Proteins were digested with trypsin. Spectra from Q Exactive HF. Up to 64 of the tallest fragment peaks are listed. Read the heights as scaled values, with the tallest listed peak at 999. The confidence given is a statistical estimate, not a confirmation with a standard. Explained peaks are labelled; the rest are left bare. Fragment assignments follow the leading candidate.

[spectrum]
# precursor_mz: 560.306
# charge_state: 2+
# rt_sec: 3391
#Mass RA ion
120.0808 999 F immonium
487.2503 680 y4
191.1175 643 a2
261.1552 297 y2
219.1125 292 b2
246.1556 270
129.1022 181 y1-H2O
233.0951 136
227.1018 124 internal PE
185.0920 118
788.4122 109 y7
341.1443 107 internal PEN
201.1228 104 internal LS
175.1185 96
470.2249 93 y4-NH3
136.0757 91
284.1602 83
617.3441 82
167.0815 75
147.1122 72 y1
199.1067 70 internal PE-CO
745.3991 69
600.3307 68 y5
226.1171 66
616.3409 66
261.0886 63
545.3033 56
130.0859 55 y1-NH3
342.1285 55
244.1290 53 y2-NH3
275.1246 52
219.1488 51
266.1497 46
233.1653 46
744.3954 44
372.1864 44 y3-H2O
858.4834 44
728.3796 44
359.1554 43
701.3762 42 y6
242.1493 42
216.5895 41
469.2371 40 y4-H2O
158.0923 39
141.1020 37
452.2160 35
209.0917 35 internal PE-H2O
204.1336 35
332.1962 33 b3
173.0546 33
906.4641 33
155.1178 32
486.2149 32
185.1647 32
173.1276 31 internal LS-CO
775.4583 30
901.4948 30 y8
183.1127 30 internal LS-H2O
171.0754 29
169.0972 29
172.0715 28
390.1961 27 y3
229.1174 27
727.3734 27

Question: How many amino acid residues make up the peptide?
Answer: 10 residues in total.

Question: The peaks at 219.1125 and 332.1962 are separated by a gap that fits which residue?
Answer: For a gap of 113.0837, the match is leucine or isoleucine (L/I), with residue mass 113.0841.

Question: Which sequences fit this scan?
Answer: AFLSTLPENK
Probability: 0.99
Alternative assignments: -

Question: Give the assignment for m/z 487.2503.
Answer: The ion y4 gives the peak at m/z 487.2503; it corresponds to the last 4 residues (PENK), charge 1+.